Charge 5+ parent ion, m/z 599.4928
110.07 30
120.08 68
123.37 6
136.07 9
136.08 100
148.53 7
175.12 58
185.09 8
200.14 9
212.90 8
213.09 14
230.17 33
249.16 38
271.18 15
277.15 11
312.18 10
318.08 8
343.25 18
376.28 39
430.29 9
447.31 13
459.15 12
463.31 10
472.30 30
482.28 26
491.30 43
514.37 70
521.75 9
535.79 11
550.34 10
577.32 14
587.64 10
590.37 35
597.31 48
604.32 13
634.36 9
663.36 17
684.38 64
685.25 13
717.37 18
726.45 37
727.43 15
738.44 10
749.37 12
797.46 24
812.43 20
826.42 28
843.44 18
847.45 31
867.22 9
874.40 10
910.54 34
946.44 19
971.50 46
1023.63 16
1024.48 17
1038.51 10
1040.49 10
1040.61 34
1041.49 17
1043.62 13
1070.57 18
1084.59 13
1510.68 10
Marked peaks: 175.12 -> y1 | 312.18 -> y2 | 482.28 -> y4 | 597.31 -> y5 | 843.44 -> y7 | 971.50 -> y9 | 1070.57 -> y10 | 535.79 -> y10++ | 604.32 -> y11++ | 717.37 -> y13++ | 946.44 -> y17++ | 277.15 -> b2 | 826.42 -> b8 | 1040.49 -> b19++ | 249.16 -> a2 | 459.15 -> int(PDMD) | 685.25 -> int(PDMDPE) | 110.07 -> Imm-H | 120.08 -> Imm-F | 136.08 -> Imm-Y
Rank 1: YIANLGHGLYPDMDPEHVGAFVDAVHR - almost certain
PTMs: none | Chemical formula: C135H197N37O39S | Precursor mass error: -0.5 ppm | Intensity explained: 41% | Bonds covered: 13 of 26 | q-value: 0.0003 | Organism: Felis catus | Precursor neutral mass: 2992.428 Da

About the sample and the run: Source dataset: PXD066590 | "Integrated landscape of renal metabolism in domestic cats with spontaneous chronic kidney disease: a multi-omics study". Sample: Felis catus. Experimental condition: material: kidney medulla. The protease used was trypsin. Mass spectrometer: Orbitrap Fusion Lumos.